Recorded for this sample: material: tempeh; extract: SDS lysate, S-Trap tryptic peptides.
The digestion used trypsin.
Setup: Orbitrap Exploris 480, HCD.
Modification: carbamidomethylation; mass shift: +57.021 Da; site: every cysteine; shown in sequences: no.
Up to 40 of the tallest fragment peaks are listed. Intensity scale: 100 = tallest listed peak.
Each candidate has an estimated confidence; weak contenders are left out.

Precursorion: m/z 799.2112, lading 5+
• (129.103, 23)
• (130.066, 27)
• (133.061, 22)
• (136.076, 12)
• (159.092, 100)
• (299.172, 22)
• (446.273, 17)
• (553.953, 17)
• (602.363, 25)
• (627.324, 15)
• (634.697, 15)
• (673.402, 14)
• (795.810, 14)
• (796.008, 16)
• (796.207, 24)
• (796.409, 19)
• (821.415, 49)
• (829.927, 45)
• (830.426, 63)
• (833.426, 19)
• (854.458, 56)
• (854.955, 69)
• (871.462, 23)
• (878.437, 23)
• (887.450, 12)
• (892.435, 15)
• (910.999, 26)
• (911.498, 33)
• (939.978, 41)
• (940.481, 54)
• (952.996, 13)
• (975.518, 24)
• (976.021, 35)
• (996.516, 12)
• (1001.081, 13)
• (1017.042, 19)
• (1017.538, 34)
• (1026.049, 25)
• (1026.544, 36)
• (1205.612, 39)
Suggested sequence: LNALKPDNRIESEGGLIETWN(-17.03)PNNKPFQCAGVALSR [0.15]; else LNALKPDNRIESEGGLIETWNPN(-17.03)NKPFQCAGVALSR [0.10]; else LNALKPDNRIESEGGLIETWNPNN(-17.03)KPFQCAGVALSR [0.10]
Neutral mass: 3991.020 Da
Peak assignments (top candidate): [(446.273, "y4"), (602.363, "y6"), (673.402, "y7"), (833.426, "y8"), (1205.612, "y11"), (829.927, "y15²⁺"), (878.437, "y16²⁺"), (299.172, "b3"), (854.458, "b16²⁺"), (910.999, "b17²⁺"), (975.518, "b18²⁺"), (1026.049, "b19²⁺"), (821.415, "y15-NH3²⁺"), (1017.042, "b19-H2O²⁺"), (1017.538, "b19-NH3²⁺"), (795.810, "precursor-NH3⁵⁺"), (159.092, "imm W"), (796.008, "precursor-NH3⁵⁺+i"), (796.207, "precursor-NH3⁵⁺+2i"), (796.409, "precursor-NH3⁵⁺+3i"), (830.426, "y15²⁺+i"), (854.955, "b16²⁺+i"), (911.498, "b17²⁺+i"), (976.021, "b18²⁺+i"), (1026.544, "b19²⁺+i")]